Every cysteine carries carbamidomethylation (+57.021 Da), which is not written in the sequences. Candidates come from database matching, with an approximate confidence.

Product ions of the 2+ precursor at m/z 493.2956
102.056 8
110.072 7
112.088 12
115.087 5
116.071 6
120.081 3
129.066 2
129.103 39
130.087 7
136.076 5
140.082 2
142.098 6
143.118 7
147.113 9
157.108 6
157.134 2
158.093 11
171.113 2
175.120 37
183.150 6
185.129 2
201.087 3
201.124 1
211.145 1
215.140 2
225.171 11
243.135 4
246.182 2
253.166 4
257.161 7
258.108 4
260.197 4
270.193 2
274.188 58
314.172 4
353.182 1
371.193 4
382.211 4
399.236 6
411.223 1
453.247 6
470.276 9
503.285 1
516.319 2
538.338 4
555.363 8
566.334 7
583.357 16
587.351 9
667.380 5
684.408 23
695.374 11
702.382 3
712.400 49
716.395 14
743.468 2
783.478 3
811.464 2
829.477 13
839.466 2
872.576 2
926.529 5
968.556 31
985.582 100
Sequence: RLEALEVR, confident
Molecular formula: C42H76N14O13
Intensity explained: 70%
Bonds covered: 7 of 7
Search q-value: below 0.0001
Source protein: Flagellar protein FlbB (FUT82_14760, A0A0B7GTV2)
Position in protein: 71-78
Interpreted peaks:
m/z 175.12: y1
m/z 274.19: y2
m/z 516.32: y4
m/z 587.35: y5
m/z 716.40: y6
m/z 829.48: y7
m/z 270.19: b2
m/z 399.24: b3
m/z 470.28: b4
m/z 583.36: b5
m/z 712.40: b6
m/z 811.46: b7
m/z 157.11: y1-18
m/z 158.09: y1-17
m/z 257.16: y2-17
m/z 253.17: b2-17
m/z 382.21: b3-17
m/z 453.25: b4-17
m/z 566.33: b5-17
m/z 695.37: b6-17
m/z 555.36: a5
m/z 684.41: a6
m/z 783.48: a7
m/z 985.58: parent
m/z 157.13: internal AL-28
m/z 185.13: internal AL
m/z 201.09: internal EA
m/z 215.14: internal LE-28
m/z 243.14: internal LE
m/z 314.17: internal LEA
m/z 102.06: E immonium
m/z 112.09: R-17 immonium

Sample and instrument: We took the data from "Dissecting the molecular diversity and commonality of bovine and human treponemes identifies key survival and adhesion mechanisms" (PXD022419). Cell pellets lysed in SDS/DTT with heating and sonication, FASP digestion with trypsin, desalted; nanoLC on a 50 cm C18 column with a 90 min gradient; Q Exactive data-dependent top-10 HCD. Digestion enzyme: trypsin. The instrument was Q Exactive.